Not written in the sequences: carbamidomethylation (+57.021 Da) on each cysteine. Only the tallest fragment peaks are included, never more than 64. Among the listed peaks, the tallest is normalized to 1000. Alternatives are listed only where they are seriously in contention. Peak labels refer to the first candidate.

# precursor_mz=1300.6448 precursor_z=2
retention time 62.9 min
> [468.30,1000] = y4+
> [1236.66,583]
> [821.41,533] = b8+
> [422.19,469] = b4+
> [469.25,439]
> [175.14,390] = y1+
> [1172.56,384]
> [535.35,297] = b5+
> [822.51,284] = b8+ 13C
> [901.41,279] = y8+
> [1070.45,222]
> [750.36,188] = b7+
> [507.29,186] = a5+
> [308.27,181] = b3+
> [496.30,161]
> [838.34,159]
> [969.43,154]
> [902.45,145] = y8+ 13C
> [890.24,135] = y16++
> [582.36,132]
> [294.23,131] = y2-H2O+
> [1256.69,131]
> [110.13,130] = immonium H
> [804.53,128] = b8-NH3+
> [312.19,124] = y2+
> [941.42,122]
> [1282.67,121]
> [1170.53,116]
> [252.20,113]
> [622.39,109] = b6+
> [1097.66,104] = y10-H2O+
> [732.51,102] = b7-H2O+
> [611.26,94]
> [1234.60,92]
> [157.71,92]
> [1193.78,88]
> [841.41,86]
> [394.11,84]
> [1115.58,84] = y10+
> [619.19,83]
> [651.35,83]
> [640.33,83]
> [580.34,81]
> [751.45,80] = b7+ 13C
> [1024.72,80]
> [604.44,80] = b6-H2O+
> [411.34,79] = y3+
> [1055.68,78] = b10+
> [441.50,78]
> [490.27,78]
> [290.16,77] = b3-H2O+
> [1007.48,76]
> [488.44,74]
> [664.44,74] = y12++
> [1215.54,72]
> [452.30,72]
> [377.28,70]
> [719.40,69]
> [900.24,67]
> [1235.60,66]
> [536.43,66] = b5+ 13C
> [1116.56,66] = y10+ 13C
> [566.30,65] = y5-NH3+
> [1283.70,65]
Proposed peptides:
  GIHNLSQAPHGCVLTIGNFDGVHR selected as M+1 (very weak, 30%)
  GIHNLSQAPHGCVLTIGN(+0.98)FDGVHR (very weak, 20%)
  GIHNLSQ(+0.98)APHGCVLTIGNFDGVHR (very weak, 10%)
Precursor neutral mass: 2599.275 Da (M+1 peak)

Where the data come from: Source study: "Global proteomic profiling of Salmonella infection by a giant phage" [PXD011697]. The sample comes from Salmonella phage SPN3US. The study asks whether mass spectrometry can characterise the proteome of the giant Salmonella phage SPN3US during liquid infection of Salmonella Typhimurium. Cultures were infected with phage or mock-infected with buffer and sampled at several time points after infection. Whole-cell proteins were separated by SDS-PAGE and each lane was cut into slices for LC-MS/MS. Digestion: trypsin. Data were collected on Orbitrap Fusion Lumos. Fragment tolerance: 0.5 m/z.